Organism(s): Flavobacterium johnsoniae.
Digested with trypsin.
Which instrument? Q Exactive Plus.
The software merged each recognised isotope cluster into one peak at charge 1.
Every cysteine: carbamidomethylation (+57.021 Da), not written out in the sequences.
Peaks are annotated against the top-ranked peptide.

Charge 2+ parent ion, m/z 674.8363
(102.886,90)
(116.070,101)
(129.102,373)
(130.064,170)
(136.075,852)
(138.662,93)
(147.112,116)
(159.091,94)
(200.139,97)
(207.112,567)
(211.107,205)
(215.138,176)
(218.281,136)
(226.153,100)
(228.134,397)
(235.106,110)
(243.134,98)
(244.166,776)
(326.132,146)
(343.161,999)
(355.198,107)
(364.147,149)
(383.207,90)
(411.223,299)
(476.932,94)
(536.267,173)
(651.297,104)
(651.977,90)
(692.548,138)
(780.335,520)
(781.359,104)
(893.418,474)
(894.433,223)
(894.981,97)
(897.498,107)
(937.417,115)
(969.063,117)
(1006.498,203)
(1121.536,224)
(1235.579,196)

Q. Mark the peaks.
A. y1 +K = 147.112; y2 +P = 244.166; y4 +YE = 536.267; y5 +D = 651.297; y6 +E = 780.335; y7 +L = 893.418; y8 +L = 1006.498; y9 +D = 1121.536; y10 +N = 1235.579; b2 +IN = 228.134; b3 +D = 343.161; y1-H2O = 129.102; y2-H2O = 226.153; y3-H2O = 355.198; b2-NH3 = 211.107; b3-NH3 = 326.132; a2 = 200.139; int(LE-CO) = 215.138; int(LE) = 243.134; imm. Y = 136.075

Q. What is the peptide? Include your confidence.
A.
#1 INDLLEDYEPK (99%)

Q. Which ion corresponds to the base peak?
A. The peak at m/z 343.161 is the ion b3, which here means the first 3 residues (IND), charge 1+.